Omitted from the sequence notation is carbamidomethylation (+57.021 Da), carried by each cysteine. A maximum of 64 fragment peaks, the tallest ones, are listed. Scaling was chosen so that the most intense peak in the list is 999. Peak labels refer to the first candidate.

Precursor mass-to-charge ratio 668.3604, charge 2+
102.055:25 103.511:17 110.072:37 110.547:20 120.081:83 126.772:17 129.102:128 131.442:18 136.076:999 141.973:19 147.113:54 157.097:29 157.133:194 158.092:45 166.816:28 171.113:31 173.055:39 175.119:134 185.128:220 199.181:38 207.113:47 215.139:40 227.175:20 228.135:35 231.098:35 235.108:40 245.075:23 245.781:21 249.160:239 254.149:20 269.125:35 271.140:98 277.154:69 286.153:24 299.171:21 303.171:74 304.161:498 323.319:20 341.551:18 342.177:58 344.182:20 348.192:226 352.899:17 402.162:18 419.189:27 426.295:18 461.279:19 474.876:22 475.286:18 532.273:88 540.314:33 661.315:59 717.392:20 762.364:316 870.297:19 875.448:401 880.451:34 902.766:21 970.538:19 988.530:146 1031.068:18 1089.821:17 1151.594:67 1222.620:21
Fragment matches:
- 175.119: y1 +R
- 304.161: y2 +E
- 419.189: y3 +D
- 532.273: y4 +L
- 661.315: y5 +E
- 762.364: y6 +T
- 875.448: y7 +I
- 988.530: y8 +I
- 1151.594: y9 +Y
- 1222.620: y10 +A
- 185.128: b2 +LA
- 348.192: b3 +Y
- 461.279: b4 +I
- 158.092: y1-NH3
- 286.153: y2-H2O
- 402.162: y3-NH3
- 157.133: a2
- 199.181: internal-II-CO
- 207.113: internal-AY-CO
- 215.139: internal-IT
- 227.175: internal-II
- 231.098: internal-TE
- 235.108: internal-AY
- 245.075: internal-DE
- 249.160: internal-YI-CO
- 277.154: internal-YI
- 344.182: internal-ITE
- 102.055: imm E
- 136.076: imm Y
Best candidate: LAYIITELDER (almost certain, 99%)
Mods: none | Elemental formula: C60H98N14O20 | Error: -1.4 ppm | Intensity explained: 78% | Bond coverage: 10 of 10 | Protein match: V-type proton ATPase subunit D (ATP6V1D, Q9Y5K8) | Protein positions: 184-194 | Precursor neutral mass: 1334.706 Da

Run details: Taxon: Homo sapiens. Conditions of this sample: clinical group: histologically normal; time: adult; material: monocytes; extract: basic reversed-phase peptide fractionation; method: basic reversed-phase fractionation, LTQ Orbitrap Velos; fraction: 25. MS/MS fragmentation: HCD.